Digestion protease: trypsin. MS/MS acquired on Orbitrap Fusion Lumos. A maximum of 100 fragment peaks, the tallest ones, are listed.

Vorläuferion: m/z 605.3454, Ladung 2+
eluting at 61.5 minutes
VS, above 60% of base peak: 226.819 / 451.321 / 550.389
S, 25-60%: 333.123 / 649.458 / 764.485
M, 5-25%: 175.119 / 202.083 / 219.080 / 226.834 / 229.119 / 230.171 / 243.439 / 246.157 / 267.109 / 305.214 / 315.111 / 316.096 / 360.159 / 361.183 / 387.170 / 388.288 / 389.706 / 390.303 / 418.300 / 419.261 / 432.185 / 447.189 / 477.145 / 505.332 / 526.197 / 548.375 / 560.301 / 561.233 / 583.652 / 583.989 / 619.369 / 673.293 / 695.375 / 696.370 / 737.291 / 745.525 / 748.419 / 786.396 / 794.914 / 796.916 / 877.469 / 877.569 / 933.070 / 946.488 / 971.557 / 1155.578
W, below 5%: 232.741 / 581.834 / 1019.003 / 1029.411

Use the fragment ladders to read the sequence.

A neutral mass of 1208.676 Da follows from the precursor at m/z 605.3454 with charge 2+.

Stepping through the y ions from the C-terminus, beginning from water plus a proton (19.018):
y1 451.321: +432.303 = K(+304.21)
y2 550.389: +99.068 = V
y3 649.458: +99.069 = V
y4 764.485: +115.027 = D
y5 877.569: +113.084 = L/I
MH+ minus the last y ion: 332.11 = an unresolved gap

b-ion series, N-terminus onward, starting at 1.007 (a proton):
b2 202.083: +201.076 = perhaps N + S (order unknown)
b3 333.123: +131.040 = M
b5 561.233: +228.110 = perhaps D + L/I, or E + V, or M + P (order unknown)
From the final b ion to the full peptide (MH+, water subtracted): 630.44 = an unresolved gap

What the steps support is <201.076>MLDVVK(tmtpro); they leave the rest open. Read L as L or I.

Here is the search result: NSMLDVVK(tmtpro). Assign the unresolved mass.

201.076 Da is NS, whose residues add up to 201.075.
Calculated mass 1208.676 Da; observed 1208.676 Da.

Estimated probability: 99%
Marked peaks: [(202.083, "b2"), (219.080, "internal-SM"), (229.119, "internal-LD"), (305.214, "cleaved tag"), (315.111, "b3-18"), (316.096, "b3-17"), (333.123, "b3"), (360.159, "internal-MLD"), (447.189, "internal-SMLD"), (451.321, "y1"), (550.389, "y2"), (561.233, "b5"), (649.458, "y3"), (764.485, "y4"), (877.569, "y5")]